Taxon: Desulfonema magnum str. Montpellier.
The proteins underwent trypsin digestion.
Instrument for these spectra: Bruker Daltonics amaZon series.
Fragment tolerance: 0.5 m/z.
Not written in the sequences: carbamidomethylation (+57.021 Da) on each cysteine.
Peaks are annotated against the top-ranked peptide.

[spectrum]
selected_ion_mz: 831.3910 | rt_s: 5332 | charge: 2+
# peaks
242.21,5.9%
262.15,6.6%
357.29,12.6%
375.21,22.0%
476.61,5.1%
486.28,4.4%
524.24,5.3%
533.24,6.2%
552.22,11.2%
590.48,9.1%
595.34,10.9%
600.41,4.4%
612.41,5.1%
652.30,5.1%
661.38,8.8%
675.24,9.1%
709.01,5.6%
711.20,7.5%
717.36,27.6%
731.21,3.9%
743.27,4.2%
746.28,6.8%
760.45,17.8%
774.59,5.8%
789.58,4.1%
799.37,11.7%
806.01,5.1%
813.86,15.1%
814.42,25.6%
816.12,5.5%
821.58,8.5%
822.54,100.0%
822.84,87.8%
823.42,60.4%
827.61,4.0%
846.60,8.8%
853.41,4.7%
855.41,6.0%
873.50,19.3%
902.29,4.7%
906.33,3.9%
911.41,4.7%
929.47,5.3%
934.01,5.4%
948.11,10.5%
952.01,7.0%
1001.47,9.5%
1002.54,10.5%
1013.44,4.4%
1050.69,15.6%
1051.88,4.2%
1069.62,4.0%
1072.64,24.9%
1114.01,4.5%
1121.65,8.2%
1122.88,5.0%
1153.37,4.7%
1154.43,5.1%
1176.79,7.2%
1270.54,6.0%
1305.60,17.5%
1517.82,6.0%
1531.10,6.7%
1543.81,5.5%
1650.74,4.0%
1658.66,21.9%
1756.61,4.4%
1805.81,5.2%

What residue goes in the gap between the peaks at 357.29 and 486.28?
The gap is 128.99, which matches glutamate (E), residue mass 129.04.

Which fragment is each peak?
y3 357.29
y4 486.28
y5 600.41
y6 760.45
y7 873.50
y8 1001.47
y9 1072.64
b5 590.48
b6 661.38
b11 1305.60
y2-H2O 242.21
y7-H2O 855.41
precursor-H2O²⁺ 822.54

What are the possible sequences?
MGCLQAQLCNEPLK (high)

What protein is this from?
D-3-phosphoglycerate dehydrogenase (serA2, A0A975GS90), residues 334 to 347.

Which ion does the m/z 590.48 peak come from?
Peak m/z 590.48 -> b5: the first 5 residues (MGCLQ), charge 1+.

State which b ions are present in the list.
b5, b6 and b11.

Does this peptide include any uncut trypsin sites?
It has none.